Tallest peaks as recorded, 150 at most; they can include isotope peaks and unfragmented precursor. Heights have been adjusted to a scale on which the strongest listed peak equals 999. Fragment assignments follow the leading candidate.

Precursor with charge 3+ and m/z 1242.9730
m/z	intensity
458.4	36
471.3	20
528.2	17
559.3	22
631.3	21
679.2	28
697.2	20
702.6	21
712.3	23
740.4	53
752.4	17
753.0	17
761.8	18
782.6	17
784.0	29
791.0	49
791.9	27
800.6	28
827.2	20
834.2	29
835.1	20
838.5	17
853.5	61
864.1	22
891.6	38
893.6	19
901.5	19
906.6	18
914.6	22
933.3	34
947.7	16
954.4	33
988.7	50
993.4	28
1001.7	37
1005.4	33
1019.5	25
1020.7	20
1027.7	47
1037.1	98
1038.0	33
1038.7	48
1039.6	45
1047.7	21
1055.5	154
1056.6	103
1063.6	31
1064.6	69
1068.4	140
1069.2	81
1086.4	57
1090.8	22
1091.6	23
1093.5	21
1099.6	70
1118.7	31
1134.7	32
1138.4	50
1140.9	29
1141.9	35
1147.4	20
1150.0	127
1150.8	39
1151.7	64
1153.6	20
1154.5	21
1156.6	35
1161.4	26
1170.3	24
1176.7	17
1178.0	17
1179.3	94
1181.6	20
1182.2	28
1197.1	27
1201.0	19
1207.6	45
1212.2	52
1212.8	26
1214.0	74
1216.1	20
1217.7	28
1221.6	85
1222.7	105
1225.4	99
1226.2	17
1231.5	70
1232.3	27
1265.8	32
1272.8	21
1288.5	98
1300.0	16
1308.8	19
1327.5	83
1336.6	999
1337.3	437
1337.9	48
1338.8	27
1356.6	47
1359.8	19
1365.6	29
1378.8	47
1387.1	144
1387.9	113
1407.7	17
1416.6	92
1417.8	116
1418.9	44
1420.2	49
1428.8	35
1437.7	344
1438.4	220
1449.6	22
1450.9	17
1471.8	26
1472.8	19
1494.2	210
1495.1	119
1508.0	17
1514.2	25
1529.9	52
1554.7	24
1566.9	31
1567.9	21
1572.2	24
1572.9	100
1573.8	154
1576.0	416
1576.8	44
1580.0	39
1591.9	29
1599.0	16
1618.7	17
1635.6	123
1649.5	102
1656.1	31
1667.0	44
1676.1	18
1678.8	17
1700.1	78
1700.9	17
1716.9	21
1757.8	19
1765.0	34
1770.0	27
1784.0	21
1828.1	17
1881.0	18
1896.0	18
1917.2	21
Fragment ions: 458.4 = y4; 559.3 = b5-H2O; 740.4 = b6; 954.4 = b8; 1055.5 = b9; 1056.6 = b9 M+1; 1068.4 = y21^2+; 1099.6 = b19^2+; 1150.0 = y22^2+; 1222.7 = y12; 1231.5 = y23^2+; 1288.5 = b23^2+ or y24^2+; 1327.5 = y25-H2O^2+; 1336.6 = y25^2+; 1387.1 = y26^2+; 1416.6 = y14; 1437.7 = y27^2+; 1494.2 = y28^2+; 1573.8 = b13-H2O; 1576.0 = y29^2+; 1635.6 = b30^2+; 1649.5 = y30^2+
First choice: AKETFYITTPIYYPSGN(+0.98)LHIGHAYSTVAGDVIAR (confidence 75%)
Neutral mass: 3725.897 Da

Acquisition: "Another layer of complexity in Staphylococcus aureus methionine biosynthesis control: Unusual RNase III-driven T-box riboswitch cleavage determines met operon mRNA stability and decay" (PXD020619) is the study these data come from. Sample from Staphylococcus aureus subsp. aureus str. Newman. Conditions of this sample: strain: Newman; material: cells; medium: chemically defined medium without methionine; treatment: methionine addition after methionine deprivation; dose: 10 mM methionine; time: 60 min after methionine addition; method: Orbitrap Elite, label-free. Proteins were subjected to digestion with trypsin. The fragmentation method was CID. Fragment masses are of low resolution, good to about 0.5 m/z.